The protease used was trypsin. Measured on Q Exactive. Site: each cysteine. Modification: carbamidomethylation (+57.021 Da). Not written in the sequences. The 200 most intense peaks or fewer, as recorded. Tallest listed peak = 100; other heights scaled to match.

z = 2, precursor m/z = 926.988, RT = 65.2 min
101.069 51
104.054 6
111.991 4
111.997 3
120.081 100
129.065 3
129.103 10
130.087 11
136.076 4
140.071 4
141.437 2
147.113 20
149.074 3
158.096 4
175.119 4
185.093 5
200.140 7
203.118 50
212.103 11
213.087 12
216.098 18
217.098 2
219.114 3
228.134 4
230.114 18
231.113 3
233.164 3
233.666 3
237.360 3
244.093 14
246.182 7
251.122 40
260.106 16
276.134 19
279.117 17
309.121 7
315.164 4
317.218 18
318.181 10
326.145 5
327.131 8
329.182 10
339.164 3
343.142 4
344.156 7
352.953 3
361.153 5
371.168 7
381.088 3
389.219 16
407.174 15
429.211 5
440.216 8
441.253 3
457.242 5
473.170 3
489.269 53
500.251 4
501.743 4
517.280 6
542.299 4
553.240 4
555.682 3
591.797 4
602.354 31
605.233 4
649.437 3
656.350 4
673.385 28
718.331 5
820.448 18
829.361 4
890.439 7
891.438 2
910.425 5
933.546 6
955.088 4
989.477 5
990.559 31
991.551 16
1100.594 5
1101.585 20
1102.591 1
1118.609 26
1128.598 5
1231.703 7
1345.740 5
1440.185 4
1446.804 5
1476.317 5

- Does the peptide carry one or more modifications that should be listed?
  No.

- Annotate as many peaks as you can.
  y1	147.113
y2	246.182
y3	317.218
y5	489.269
y6	602.354
y7	673.385
y8	820.448
y9	933.546
y10	990.559
y11	1118.609
y12	1231.703
y13	1345.740
y14	1446.804
b2	279.117
b3	407.174
y1-H2O	129.103
y1-NH3	130.087
y7-NH3	656.350
y11-H2O	1100.594
y11-NH3	1101.585
b5-NH3	605.233
b6-NH3	718.331
a2	251.122
int. NI-CO	200.140
int. QT-H2O	212.103
int. TN	216.098
int. FA	219.114
int. NI	228.134
int. QT	230.114
int. GDA	244.093
int. MQ	260.106
int. GIF	318.181
int. QTN-H2O	326.145
int. TNI	329.182
int. MQT-H2O	343.142
int. QTN	344.156
int. MQT	361.153
int. QTNI	457.242
Imm-M	104.054
Imm-F	120.081
y11-NH3 13C	1102.591

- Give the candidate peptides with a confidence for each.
  FMQTNIQGIFAIGDAVK
Probability: 99%
Apparently also in the isolation window: GAFIMDTQVGAGYTFFK, 2+, precursor 926.95. Ions: b2 129.065, b3 276.134, b4 389.219, y3 441.253, y4 542.299, y8 890.439